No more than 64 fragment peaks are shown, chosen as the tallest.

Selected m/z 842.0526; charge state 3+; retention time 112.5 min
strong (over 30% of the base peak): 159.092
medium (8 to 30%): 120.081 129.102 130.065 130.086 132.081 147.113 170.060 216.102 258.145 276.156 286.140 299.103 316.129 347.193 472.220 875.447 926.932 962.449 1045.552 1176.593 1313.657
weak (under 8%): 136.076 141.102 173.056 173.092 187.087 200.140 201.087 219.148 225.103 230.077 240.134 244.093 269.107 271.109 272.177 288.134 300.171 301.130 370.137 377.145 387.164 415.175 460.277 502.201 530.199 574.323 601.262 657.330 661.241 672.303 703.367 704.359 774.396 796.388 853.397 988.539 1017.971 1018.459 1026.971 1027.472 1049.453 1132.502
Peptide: DGLWEAFNN(deam)YHMGITAENIAEK
Conf.: 60%
Runners-up: DGLWEAFN(deam)NYHMGITAENIAEK (35%)
Positional isomers that this scan does not fully resolve.
Peak annotations under the best match:
* 120.081 = imm. F
* 129.102 = y1-H2O
* 130.086 = y1-NH3
* 136.076 = imm. Y
* 147.113 = y1
* 159.092 = imm. W
* 173.056 = b2
* 173.092 = internal TA
* 201.087 = internal EA
* 230.077 = internal NN(deam)
* 244.093 = internal EN
* 258.145 = a3
* 269.107 = internal HM
* 272.177 = internal LW-CO
* 276.156 = y2
* 286.140 = b3
* 288.134 = internal WE-CO
* 300.171 = internal LW
* 301.130 = internal YH
* 316.129 = internal WE
* 347.193 = y3
* 377.145 = internal FNN(deam)
* 387.164 = internal WEA
* 460.277 = y4
* 472.220 = b4
* 530.199 = internal NN(deam)YH
* 574.323 = y5
* 601.262 = b5
* 657.330 = y12++
* 672.303 = b6
* 703.367 = y6
* 774.396 = y7
* 853.397 = y15++
* 875.447 = y8
* 926.932 = y16++
* 962.449 = y17++
* 988.539 = y9
* 1017.971 = y18-H2O++
* 1018.459 = y18-NH3++
* 1026.971 = y18++
* 1027.472 = y18++ 13C
* 1045.552 = y10
* 1176.593 = y11
* 1313.657 = y12

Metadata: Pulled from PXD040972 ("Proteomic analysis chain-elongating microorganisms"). Sample details: organism: Clostridium kluyveri-dominated enrichment culture; material: cell pellet; medium: mineral medium. Enzymatic digestion was performed using trypsin. Acquired on Q Exactive with HCD.